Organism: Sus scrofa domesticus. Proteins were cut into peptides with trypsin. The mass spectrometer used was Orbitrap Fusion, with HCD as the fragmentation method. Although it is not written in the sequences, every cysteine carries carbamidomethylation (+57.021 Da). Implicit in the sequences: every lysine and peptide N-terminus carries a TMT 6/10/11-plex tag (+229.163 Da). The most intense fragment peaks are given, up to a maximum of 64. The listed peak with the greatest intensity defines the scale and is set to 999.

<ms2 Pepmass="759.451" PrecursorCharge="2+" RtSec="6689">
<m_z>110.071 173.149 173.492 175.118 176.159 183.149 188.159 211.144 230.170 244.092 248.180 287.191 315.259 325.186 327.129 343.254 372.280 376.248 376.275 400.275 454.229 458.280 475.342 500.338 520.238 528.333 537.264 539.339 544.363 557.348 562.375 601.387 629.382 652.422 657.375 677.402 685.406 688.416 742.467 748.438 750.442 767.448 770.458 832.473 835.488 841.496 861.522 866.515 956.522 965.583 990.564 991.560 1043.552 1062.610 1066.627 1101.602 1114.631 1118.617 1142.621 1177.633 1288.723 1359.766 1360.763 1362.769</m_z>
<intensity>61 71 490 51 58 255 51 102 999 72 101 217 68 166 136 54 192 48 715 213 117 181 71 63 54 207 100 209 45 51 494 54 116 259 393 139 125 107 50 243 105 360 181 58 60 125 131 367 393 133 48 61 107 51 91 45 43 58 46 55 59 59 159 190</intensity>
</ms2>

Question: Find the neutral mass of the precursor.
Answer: 1516.887 Da = 2 × (m/z − 1.00728).

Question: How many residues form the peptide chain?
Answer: It contains 10 residues.

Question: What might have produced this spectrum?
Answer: GLQEIADSVK, 99%

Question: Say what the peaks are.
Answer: {"376.275": "y1", "475.342": "y2", "562.375": "y3", "677.402": "y4", "748.438": "y5", "861.522": "y6", "990.564": "y7", "1118.617": "y8", "287.191": "b1", "400.275": "b2", "528.333": "b3", "657.375": "b4", "770.458": "b5", "841.496": "b6", "956.522": "b7", "1043.552": "b8", "1142.621": "b9", "544.363": "y3-H2O", "1101.602": "y8-NH3", "372.280": "a2", "500.338": "a3", "629.382": "a4", "742.467": "a5", "1114.631": "a9", "750.442": "precursor-H2O++", "230.170": "tag ion"}

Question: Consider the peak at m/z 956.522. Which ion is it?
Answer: The identity of the m/z 956.522 peak is b7: the first 7 residues (GLQEIAD), charge 1+.